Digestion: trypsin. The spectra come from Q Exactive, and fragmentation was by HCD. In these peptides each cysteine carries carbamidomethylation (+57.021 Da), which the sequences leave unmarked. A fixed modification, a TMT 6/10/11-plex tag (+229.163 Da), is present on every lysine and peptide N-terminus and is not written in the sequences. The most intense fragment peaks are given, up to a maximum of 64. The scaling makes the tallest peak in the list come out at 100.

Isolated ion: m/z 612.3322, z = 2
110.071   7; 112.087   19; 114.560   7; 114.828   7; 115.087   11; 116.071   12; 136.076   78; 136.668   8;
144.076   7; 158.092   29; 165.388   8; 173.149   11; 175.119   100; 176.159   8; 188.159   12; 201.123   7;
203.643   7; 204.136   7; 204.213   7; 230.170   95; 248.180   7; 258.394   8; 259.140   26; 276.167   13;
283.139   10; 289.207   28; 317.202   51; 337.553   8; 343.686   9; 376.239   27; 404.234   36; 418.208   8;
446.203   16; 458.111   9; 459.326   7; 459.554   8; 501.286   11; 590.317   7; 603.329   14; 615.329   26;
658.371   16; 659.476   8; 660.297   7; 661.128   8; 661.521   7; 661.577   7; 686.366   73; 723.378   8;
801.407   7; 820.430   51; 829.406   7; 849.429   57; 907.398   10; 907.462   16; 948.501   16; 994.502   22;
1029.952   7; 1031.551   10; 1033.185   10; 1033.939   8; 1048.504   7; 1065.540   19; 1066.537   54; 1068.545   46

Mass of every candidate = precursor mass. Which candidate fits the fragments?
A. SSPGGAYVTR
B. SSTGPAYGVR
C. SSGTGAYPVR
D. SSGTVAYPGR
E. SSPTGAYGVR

A - SSPGGAYVTR. Tally of matched b and y ions: 12 for A, 5 for B, 5 for C, 5 for D and 7 for E.

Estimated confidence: 0.99
Assigned peaks: {"175.119": "y1", "276.167": "y2", "723.378": "y7", "820.430": "y8", "907.462": "y9", "317.202": "b1", "404.234": "b2", "501.286": "b3", "615.329": "b5", "686.366": "b6", "849.429": "b7", "948.501": "b8", "158.092": "y1-NH3", "259.140": "y2-NH3", "289.207": "a1", "376.239": "a2", "658.371": "a6", "603.329": "prec-H2O^2", "201.123": "int VT", "283.139": "int PGGA", "446.203": "int PGGAY", "112.087": "immonium R-NH3", "136.076": "immonium Y", "230.170": "whole tag"}